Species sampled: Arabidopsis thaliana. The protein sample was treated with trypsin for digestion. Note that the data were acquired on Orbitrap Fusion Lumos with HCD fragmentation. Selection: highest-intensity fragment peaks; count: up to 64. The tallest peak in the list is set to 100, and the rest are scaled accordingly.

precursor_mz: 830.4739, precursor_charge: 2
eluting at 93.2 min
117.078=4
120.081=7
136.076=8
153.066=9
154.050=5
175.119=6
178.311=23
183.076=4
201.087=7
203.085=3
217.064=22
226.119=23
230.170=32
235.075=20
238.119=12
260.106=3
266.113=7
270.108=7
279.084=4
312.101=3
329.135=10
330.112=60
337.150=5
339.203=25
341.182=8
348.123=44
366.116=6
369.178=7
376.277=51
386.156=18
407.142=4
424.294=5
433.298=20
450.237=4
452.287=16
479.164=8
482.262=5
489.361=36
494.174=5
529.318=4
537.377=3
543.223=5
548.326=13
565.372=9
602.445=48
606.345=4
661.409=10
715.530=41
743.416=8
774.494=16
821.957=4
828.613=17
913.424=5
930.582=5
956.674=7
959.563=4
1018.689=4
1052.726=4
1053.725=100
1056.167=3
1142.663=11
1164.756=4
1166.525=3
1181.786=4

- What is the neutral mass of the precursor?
  Take the m/z, subtract 1.00728, multiply what remains by 2, and you get 1658.933 Da.

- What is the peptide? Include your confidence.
  (ac)-ASM(ox)MQPQIILLK(tmt) (99%)

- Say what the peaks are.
  376.277 y1, 489.361 y2, 602.445 y3, 715.530 y4, 828.613 y5, 956.674 y6, 1053.725 y7, 1181.786 y8, 201.087 b2, 348.123 b3, 479.164 b4, 1164.756 y8-NH3, 183.076 b2-H2O, 330.112 b3-H2O, 543.223 b5-CH4SO, 821.957 prec-NH3^2, 217.064 int(SM(ox)-H2O), 226.119 int(QP), 235.075 int(SM(ox)), 260.106 int(MQ), 279.084 int(M(ox)M), 339.203 int(PQI), 366.116 int(SM(ox)M), 407.142 int(M(ox)MQ), 452.287 int(PQII), 494.174 int(SM(ox)MQ), 565.372 int(PQIIL), 230.170 whole tag

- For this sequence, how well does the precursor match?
  That is an error of +1.8 ppm, since the calculated m/z is 830.4724.

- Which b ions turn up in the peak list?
  b2, b3 and b4.